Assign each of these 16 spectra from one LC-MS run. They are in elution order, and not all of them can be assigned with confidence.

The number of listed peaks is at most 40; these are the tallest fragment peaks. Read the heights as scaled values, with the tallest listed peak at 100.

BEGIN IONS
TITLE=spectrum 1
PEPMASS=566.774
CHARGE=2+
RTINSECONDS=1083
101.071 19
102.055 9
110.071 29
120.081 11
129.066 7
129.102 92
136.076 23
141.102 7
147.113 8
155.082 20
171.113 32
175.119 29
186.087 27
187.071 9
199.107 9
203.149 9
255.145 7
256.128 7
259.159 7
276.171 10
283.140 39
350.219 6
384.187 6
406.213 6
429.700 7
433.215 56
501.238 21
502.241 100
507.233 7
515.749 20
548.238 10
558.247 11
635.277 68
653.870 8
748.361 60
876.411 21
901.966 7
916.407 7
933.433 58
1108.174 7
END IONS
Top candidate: TPGQLSDGNSR at M+1 (confidence 99%)
Interpreted peaks:
175.12	y1+
433.22	y4+
548.24	y5+
635.28	y6+
748.36	y7+
876.41	y8+
933.43	y9+
515.75	y10++
199.11	b2+
256.13	b3+
384.19	b4+
429.70	y8-H2O++
916.41	y9-NH3+
507.23	y10-NH3++
171.11	a2+
155.08	PG internal
186.09	GQ internal
283.14	PGQ internal
101.07	immonium Q

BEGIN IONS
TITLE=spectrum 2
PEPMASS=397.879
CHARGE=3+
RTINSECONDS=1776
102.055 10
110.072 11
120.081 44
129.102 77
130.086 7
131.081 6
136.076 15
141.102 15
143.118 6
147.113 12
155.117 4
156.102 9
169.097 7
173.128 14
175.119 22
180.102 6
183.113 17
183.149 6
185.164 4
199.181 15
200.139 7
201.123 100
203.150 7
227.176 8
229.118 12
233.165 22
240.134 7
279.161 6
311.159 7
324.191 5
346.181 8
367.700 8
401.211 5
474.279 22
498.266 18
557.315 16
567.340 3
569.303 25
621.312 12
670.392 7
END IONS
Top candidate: DIEVIM[+15.9949]GGGRK at M+1 (confidence 99%)
Interpreted peaks:
147.11	y1+
474.28	y5+
621.31	y6+
311.16	y6++
367.70	y7++
229.12	b2+
129.10	y1-H2O+
130.09	y1-NH3+
557.32	y6-CH4SO+
279.16	y6-CH4SO++
201.12	a2+
102.06	immonium E

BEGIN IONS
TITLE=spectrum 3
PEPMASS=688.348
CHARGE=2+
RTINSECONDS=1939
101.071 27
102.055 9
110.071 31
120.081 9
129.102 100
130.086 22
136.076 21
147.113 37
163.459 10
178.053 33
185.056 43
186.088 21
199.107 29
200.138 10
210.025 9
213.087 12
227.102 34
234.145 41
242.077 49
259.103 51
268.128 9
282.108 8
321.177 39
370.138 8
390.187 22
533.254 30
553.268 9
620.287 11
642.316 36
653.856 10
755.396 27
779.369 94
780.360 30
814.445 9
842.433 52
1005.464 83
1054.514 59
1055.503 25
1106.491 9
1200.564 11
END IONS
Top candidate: NLREEISPDSSK at M+1 (confidence 99%)
Interpreted peaks:
147.11	y1+
234.15	y2+
321.18	y3+
533.25	y5+
620.29	y6+
642.32	b5+
755.40	b6+
842.43	b7+
1054.51	b9+
129.10	y1-H2O+
130.09	y1-NH3+
200.14	a2+
814.45	a7+
102.06	immonium E

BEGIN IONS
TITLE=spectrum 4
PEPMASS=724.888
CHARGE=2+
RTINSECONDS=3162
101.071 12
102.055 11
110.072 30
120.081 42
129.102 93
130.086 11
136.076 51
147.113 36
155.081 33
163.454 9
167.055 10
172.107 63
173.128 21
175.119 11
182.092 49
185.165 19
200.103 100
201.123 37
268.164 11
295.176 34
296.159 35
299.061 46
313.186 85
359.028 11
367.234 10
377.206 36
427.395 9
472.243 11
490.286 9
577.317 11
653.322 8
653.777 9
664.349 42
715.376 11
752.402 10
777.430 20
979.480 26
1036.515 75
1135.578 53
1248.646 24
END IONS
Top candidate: QAIVGSDISSITEK at M+1 (confidence 99%)
Interpreted peaks:
147.11	y1+
377.21	y3+
490.29	y4+
577.32	y5+
664.35	y6+
777.43	y7+
979.48	y9+
1036.52	y10+
1135.58	y11+
1248.65	y12+
200.10	b2+
313.19	b3+
129.10	y1-H2O+
130.09	y1-NH3+
182.09	b2-H2O+
295.18	b3-H2O+
296.16	b3-NH3+
653.32	b7-H2O+
101.07	a1+
172.11	a2+
715.38	prec-H2O++
173.13	IS-CO internal
201.12	IS internal
102.06	immonium E

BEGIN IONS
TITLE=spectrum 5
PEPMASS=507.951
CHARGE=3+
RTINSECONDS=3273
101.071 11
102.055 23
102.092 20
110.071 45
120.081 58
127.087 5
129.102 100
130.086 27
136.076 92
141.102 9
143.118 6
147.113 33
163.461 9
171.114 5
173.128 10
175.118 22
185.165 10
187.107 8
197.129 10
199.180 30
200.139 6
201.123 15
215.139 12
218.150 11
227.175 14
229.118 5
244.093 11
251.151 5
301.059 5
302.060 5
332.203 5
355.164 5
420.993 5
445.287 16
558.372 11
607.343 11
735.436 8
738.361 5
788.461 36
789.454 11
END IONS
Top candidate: KGGEVESVKEFLAK at M+1 (confidence 90%)
Interpreted peaks:
147.11	y1+
218.15	y2+
607.34	y5+
735.44	y6+
129.10	y1-H2O+
130.09	y1-NH3+
200.14	y2-H2O+
201.12	y2-NH3+
355.16	b4-NH3+
244.09	GGE internal
102.06	immonium E
120.08	immonium F

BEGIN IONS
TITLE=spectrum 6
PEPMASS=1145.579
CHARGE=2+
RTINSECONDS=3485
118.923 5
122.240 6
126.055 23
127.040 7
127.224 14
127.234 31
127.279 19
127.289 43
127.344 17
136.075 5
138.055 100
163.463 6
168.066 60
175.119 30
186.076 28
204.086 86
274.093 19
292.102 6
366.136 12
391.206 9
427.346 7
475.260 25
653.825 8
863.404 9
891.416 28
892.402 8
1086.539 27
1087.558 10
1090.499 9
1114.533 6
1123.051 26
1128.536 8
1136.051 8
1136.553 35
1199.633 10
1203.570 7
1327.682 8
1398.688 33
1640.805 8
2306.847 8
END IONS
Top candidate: AYREELEAQLGPVTQETQAR at M+1 (confidence 90%)
Interpreted peaks:
175.12	y1+
475.26	y4+
1086.54	y10+
1199.63	y11+
1327.68	y12+
391.21	b3+
891.42	b7+
1090.50	b9+
1203.57	b10+
1136.05	prec-H2O++
1136.55	prec-NH3++
136.08	immonium Y

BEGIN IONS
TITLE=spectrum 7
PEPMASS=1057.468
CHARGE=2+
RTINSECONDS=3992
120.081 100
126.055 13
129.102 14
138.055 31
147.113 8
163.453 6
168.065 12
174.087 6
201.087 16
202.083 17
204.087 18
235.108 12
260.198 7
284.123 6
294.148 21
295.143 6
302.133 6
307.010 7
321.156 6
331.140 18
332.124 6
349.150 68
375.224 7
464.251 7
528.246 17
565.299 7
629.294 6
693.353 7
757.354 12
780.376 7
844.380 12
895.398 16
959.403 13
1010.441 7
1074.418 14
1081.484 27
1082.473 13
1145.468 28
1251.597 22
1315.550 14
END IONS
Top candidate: NSFFSSQGIADDSGATSFM[+15.9949]K at M+1 (confidence 98%)
Interpreted peaks:
147.11	y1+
294.15	y2+
528.25	y4+
629.29	y5+
757.35	y7+
844.38	y8+
959.40	y9+
1145.47	y11+
202.08	b2+
349.15	b3+
129.10	y1-H2O+
464.25	y4-CH4SO+
565.30	y5-CH4SO+
693.35	y7-CH4SO+
1010.44	y10-CH4SO+
1081.48	y11-CH4SO+
331.14	b3-H2O+
332.12	b3-NH3+
174.09	a2+
321.16	a3+
235.11	SF internal
295.14	FF internal
120.08	immonium F

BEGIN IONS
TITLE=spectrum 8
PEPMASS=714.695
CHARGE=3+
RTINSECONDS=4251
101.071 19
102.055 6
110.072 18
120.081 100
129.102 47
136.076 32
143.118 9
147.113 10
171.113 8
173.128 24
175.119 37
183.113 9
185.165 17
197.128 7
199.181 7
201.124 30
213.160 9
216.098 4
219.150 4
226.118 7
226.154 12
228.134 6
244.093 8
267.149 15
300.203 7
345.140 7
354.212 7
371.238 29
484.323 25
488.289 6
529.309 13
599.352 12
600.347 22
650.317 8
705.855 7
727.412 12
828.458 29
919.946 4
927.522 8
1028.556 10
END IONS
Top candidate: VTDQSLSM[+15.9949]SFTVTQDIPVR at M+2 (confidence 98%)
Interpreted peaks:
175.12	y1+
371.24	y3+
484.32	y4+
599.35	y5+
727.41	y6+
828.46	y7+
927.52	y8+
1028.56	y9+
201.12	b2+
354.21	y3-NH3+
183.11	b2-H2O+
173.13	a2+
197.13	PV internal
216.10	QS internal
244.09	DQ internal
345.14	TDQ internal
101.07	immonium Q
120.08	immonium F

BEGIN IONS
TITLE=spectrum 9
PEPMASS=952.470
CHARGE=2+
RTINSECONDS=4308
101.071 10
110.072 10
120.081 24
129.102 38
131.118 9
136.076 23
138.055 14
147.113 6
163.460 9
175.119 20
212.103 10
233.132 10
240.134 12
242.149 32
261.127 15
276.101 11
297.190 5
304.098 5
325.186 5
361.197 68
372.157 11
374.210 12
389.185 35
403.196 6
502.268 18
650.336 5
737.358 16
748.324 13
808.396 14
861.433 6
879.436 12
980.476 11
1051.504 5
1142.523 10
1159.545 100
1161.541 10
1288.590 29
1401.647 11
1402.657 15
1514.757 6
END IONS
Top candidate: LQM[+15.9949]LLEPNSITGNDWR at M+1 (confidence 99%)
Interpreted peaks:
175.12	y1+
361.20	y2+
1159.55	y10+
1288.59	y11+
1514.76	y13+
242.15	b2+
389.19	b3+
502.27	b4+
1142.52	y10-NH3+
325.19	b3-CH4SO+
372.16	b3-NH3+
212.10	PN internal
233.13	M[+15.9949]L-CO internal
261.13	M[+15.9949]L internal
276.10	QM[+15.9949] internal
374.21	M[+15.9949]LL internal
101.07	immonium Q

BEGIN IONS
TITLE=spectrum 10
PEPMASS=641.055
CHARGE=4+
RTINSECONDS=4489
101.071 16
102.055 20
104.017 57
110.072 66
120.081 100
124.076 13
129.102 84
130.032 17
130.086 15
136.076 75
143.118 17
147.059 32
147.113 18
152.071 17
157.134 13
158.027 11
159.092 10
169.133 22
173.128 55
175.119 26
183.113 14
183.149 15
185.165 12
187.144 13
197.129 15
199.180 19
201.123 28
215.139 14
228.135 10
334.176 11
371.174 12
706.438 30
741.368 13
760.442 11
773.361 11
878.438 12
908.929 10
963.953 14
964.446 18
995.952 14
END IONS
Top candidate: C[+71.0371]PVTVC[+71.0371]GDVHGQFHDLM[+15.9949]ELFR (confidence 50%) / something unlisted (confidence 50%)
Interpreted peaks:
175.12	y1+
773.36	y12++
908.93	y15++
995.95	y16++
371.17	b3+
760.44	y6-CH4SO+
741.37	y12-CH4SO++
963.95	y16-CH4SO++
147.06	a1+
101.07	immonium Q
102.06	immonium E
110.07	immonium H
120.08	immonium F
964.45	y16-CH4SO++ iso1

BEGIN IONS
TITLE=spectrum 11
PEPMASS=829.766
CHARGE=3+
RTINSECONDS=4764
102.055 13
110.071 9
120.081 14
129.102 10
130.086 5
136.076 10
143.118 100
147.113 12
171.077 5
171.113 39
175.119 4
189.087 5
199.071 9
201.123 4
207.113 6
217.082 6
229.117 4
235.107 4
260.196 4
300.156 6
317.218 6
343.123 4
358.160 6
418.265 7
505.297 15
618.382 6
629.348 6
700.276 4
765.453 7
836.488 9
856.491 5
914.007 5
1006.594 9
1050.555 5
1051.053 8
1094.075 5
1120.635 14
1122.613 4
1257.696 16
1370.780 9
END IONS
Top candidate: GIESGSEDLEVLHNGLAFISTGLK at M+1 (confidence 99%)
Interpreted peaks:
147.11	y1+
260.20	y2+
317.22	y3+
418.27	y4+
505.30	y5+
618.38	y6+
765.45	y7+
836.49	y8+
1006.59	y10+
1120.64	y11+
1257.70	y12+
629.35	y12++
1370.78	y13+
856.49	y16++
914.01	y17++
1050.56	y20++
1094.08	y21++
171.11	b2+
300.16	b3+
129.10	y1-H2O+
130.09	y1-NH3+
201.12	y4-NH3++
143.12	a2+
171.08	ST-H2O internal
189.09	ST internal
199.07	ES-H2O internal
217.08	ES internal
229.12	DL internal
358.16	EDL internal
102.06	immonium E
110.07	immonium H
120.08	immonium F
1051.05	y20++ iso1

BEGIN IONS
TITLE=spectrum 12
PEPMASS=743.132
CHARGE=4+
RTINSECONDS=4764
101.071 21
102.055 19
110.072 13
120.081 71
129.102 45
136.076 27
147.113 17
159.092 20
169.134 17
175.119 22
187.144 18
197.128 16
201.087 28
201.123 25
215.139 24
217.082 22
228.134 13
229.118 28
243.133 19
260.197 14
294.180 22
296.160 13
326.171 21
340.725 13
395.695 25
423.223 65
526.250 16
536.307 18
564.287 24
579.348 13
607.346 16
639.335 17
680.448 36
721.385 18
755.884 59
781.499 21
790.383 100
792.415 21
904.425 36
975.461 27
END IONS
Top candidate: EAIETIVAAM[+15.9949]SNLVPPVELANPENQFR at M+1 (confidence 70%) / EAIETIVAAM[+15.9949]SN[+0.9840]LVPPVELANPENQFR (confidence 20%)
Interpreted peaks, taking the likeliest candidate:
175.12	y1+
564.29	y4+
790.38	y6+
395.70	y6++
904.43	y7+
975.46	y8+
755.88	y13++
201.09	b2+
296.16	b3-H2O+
526.25	b5-H2O+
639.34	b6-H2O+
102.06	a1+
169.13	VP-CO internal
187.14	TI-CO internal
197.13	VP internal
201.12	VE-CO internal
215.14	TI internal
228.13	NL internal
229.12	VE internal
243.13	IE internal
294.18	VPP internal
326.17	PVE internal
423.22	PPVE internal
536.31	PPVEL internal
607.35	PPVELA internal
101.07	immonium Q
120.08	immonium F

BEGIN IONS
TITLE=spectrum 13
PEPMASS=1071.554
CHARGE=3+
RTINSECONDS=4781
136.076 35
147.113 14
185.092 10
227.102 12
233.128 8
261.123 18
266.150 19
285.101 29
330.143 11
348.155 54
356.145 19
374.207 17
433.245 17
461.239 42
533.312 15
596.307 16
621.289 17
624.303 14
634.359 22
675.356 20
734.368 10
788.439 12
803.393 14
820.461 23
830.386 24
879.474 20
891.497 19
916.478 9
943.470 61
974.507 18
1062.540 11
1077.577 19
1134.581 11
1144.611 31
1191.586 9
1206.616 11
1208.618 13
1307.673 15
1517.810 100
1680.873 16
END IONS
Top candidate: HM[+15.9949]PSVYVLPPAPEELSLQEWASVTC[+71.0371]LVK at M+2 (confidence 85%) / H[+15.9949]MPSVYVLPPAPEELSLQEWASVTC[+71.0371]LVK at M+2 (confidence 5%)
Interpreted peaks, taking the likeliest candidate:
147.11	y1+
533.31	y4+
634.36	y5+
820.46	y7+
891.50	y8+
1077.58	y9+
1206.62	y10+
1134.58	y20++
285.10	b2+
830.39	b7+
943.47	b8+
1208.62	b11+
879.47	b8-CH4SO+
1144.61	b11-CH4SO+
266.15	PPA internal
356.15	PEE internal
621.29	PPAPEE internal
136.08	immonium Y

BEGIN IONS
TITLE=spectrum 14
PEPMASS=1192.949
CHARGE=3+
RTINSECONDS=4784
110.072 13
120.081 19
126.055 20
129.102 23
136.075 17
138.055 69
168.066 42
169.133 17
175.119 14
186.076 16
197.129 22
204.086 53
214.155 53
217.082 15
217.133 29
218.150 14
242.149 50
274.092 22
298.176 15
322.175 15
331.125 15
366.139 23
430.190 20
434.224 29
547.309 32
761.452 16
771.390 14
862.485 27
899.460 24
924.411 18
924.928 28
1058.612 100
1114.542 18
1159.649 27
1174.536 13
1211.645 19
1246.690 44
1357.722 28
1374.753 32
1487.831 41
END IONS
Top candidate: QIPFPSGTALQADSM[+15.9949]VSENVIQSTPVTTILSEAK at M+1 (confidence 85%) / something unlisted (confidence 15%)
Interpreted peaks:
218.15	y2+
434.22	y4+
547.31	y5+
862.49	y8+
1058.61	y10+
1159.65	y11+
1246.69	y12+
1374.75	y13+
1487.83	y14+
242.15	b2+
899.46	b9+
1211.65	b12+
129.10	y1-H2O+
1357.72	y13-NH3+
322.18	b3-NH3+
214.16	a2+
169.13	PV-CO internal
197.13	PV internal
217.08	SE internal
298.18	TPV internal
331.13	SEN internal
430.19	VSEN internal
120.08	immonium F

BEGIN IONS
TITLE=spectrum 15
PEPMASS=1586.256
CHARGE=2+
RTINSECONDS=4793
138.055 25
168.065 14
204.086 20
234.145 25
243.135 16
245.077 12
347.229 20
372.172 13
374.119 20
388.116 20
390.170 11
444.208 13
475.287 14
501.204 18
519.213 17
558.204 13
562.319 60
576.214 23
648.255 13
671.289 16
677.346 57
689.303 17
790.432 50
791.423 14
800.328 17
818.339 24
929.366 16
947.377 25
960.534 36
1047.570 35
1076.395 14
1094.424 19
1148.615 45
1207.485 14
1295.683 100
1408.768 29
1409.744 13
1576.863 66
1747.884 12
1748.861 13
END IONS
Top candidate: TTDEELEEM[+15.9949]LESGNPAIFTSGIIDSQISK at M+1 (confidence 95%)
Interpreted peaks:
234.15	y2+
347.23	y3+
475.29	y4+
562.32	y5+
677.35	y6+
790.43	y7+
960.53	y9+
1047.57	y10+
1148.62	y11+
1295.68	y12+
1408.77	y13+
1576.86	y15+
576.21	b5+
689.30	b6+
818.34	b7+
947.38	b8+
1094.42	b9+
558.20	b5-H2O+
671.29	b6-H2O+
800.33	b7-H2O+
929.37	b8-H2O+
243.14	EL internal
245.08	DE internal
374.12	DEE internal
390.17	EM[+15.9949]L internal
444.21	IDSQ internal
519.21	LEEM[+15.9949] internal

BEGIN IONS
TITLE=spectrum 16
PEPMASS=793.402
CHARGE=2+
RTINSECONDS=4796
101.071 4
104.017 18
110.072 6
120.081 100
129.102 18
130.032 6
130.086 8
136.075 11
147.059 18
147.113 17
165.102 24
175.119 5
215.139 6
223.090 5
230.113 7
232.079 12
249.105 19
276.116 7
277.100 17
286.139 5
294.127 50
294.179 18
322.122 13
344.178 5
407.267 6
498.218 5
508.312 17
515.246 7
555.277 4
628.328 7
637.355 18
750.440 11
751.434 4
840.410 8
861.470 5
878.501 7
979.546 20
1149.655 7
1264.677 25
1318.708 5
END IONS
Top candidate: FC[+71.0371]N[+0.9840]GLTQIETLFK (confidence 90%)
Interpreted peaks:
147.11	y1+
294.18	y2+
407.27	y3+
508.31	y4+
637.36	y5+
750.44	y6+
878.50	y7+
979.55	y8+
1149.66	y10+
1264.68	y11+
322.12	b2+
129.10	y1-H2O+
130.09	y1-NH3+
861.47	y7-NH3+
294.13	a2+
215.14	LT internal
230.11	TQ internal
286.14	N[+0.9840]GL internal
101.07	immonium Q
120.08	immonium F

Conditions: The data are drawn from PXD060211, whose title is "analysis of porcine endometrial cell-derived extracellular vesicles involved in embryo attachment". Species sampled: Sus scrofa domesticus. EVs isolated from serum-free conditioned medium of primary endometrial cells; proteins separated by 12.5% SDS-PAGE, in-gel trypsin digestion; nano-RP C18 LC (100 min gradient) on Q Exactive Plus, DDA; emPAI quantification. Sample details: strain: primary endometrial cells; material: extracellular vesicles from cell culture medium; medium: DMEM without fetal bovine serum. Enzymatic digestion was performed using trypsin.